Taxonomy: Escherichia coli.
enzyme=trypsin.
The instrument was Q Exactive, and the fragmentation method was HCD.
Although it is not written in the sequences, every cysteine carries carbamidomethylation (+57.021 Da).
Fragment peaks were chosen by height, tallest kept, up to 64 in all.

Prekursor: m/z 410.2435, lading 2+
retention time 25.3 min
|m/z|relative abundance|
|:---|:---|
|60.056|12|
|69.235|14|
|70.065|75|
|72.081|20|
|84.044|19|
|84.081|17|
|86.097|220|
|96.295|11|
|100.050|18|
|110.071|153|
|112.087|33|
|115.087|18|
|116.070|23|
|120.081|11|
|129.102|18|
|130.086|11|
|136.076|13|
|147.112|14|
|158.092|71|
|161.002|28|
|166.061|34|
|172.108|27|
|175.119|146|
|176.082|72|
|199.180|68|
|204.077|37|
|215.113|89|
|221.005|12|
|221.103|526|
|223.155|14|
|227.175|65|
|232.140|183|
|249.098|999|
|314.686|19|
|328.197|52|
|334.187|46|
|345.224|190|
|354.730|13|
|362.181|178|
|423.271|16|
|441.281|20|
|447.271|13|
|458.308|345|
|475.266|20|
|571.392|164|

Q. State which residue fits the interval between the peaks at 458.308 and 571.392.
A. The gap comes to 113.084. The residue that fits is leucine or isoleucine (L/I), residue mass 113.084.

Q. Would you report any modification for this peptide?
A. Yes, modified as follows: oxidation on M1.

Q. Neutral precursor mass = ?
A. 818.472 Da = 2 × (m/z − 1.00728).

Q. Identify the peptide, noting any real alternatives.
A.
* M[+15.9949]TLLAVR (0.95)

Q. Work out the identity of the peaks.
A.
- 72.081: imm. V
- 86.097: imm. L/I
- 112.087: imm. R-NH3
- 158.092: y1-NH3
- 175.119: y1
- 328.197: y3-NH3
- 345.224: y3
- 441.281: y4-NH3
- 458.308: y4
- 571.392: y5

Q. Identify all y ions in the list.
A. y1, y3, y4 and y5.

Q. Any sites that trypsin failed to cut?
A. No missed sites.

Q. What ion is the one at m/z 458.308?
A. m/z 458.308 is identified as y4, representing the last 4 residues (LAVR), charge 1+.